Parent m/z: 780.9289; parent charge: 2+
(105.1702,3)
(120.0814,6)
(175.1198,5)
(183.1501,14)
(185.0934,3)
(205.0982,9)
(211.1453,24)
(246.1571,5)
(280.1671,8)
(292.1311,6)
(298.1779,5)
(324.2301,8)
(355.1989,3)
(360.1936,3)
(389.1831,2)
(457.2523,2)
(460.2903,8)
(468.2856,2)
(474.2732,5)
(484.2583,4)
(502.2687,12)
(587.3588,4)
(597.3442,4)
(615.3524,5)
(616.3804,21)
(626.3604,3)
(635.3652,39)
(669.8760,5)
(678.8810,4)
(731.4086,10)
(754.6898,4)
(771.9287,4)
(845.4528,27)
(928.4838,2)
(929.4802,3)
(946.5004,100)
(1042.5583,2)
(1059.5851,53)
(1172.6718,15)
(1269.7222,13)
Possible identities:
1) FGSPLITNDGVTIAR (99%)
Modified residues: none | Molecular formula: C69H113N19O22 | Error: +8.0 ppm | Bond coverage: 11 of 14 | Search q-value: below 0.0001 | Organism: Acididesulfobacillus acetoxydans | Stretches of unproven order: F1-G2, G10-V11, T12-I13
Peak identities: 946.5004 [y9], 1059.5851 [y10], 635.3652 [y12^2+], 845.4528 [y8], 211.1453 [int PL], 616.3804 [y6], 1172.6718 [y11], 183.1501 [int PL-CO], 1269.7222 [y12], 502.2687 [b5], 731.4086 [y7], 205.0982 [b2], 460.2903 [y4], 280.1671 [int SPL-H2O], 324.2301 [int PLI], 120.0814 [imm F], 292.1311 [b3], 298.1779 [int SPL], 474.2732 [a5], 246.1571 [y2], 669.8760 [y13-H2O^2+], 615.3524 [b6], 175.1198 [y1], 587.3588 [a6], 484.2583 [b5-H2O], 678.8810 [y13^2+], 597.3442 [b6-H2O], 771.9287 [prec-H2O^2+], 626.3604 [y12-H2O^2+], 355.1989 [int GSPL], 929.4802 [y9-NH3], 185.0934 [int SP], 389.1831 [b4], 928.4838 [y9-H2O], 1042.5583 [y10-NH3]

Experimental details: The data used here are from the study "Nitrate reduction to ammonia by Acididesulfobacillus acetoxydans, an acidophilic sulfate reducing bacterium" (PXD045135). This one is from Acididesulfobacillus acetoxydans. Cells sonicated, proteins reduced, alkylated, captured by protein aggregation capture, trypsin digested, C8 cleanup; nanoLC EASY-nLC1000 C18 50 min gradient, Orbitrap Exploris 480 DDA, MaxQuant LFQ. Experimental condition: strain: DSM 29876; material: cells; medium: anoxic basal medium with glycerol and yeast extract; time: mid-exponential phase; treatment: sulfate as electron acceptor (20 mM sulfate). Proteolytic enzyme: trypsin. The mass spectrometer used was Orbitrap Exploris 480, with HCD as the fragmentation method.